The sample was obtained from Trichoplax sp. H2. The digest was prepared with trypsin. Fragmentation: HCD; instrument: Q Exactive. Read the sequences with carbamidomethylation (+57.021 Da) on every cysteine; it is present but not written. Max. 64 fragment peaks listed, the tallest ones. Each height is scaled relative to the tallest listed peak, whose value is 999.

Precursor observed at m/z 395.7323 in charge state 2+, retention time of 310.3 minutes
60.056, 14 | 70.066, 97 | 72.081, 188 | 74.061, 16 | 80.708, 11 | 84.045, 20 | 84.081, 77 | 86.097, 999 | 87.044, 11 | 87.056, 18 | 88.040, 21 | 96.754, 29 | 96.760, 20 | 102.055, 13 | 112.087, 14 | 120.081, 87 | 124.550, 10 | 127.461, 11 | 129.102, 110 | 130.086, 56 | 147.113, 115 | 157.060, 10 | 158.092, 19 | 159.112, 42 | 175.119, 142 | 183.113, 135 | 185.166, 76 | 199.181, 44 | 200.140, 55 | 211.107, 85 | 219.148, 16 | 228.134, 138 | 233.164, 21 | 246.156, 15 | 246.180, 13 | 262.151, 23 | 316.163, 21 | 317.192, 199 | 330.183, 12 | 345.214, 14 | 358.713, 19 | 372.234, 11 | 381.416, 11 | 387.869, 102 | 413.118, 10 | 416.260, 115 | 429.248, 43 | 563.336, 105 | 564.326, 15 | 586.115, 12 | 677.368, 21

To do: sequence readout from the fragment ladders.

Precursor (2+) at m/z 395.7323: neutral mass 789.450 Da.

y ions: C-terminus first, starting mass water plus a proton (19.018):
y1 175.119: +156.101 = R
y2 246.156: +71.037 = A
y3 317.192: +71.036 = A
y4 416.260: +99.068 = V
y6 677.368: +261.108 = a mass that would fit F + N
Intact peptide (MH+) less the final y ion: 113.09 = L/I

Sequence with mass gaps: L<gap 261.108>VAAR. Any L could be I.

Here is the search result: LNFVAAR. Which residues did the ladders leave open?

The gap of 261.108 is NF, calculated 261.111.
The peptide's calculated mass is 789.450 Da.

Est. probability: 99%
Interpreted peaks:
72.081,Imm-V
86.097,Imm-L/I
87.056,Imm-N
112.087,Imm-R-17
120.081,Imm-F
158.092,y1-17
175.119,y1
200.140,a2
211.107,b2-17
228.134,b2
246.156,y2
317.192,y3
416.260,y4
677.368,y6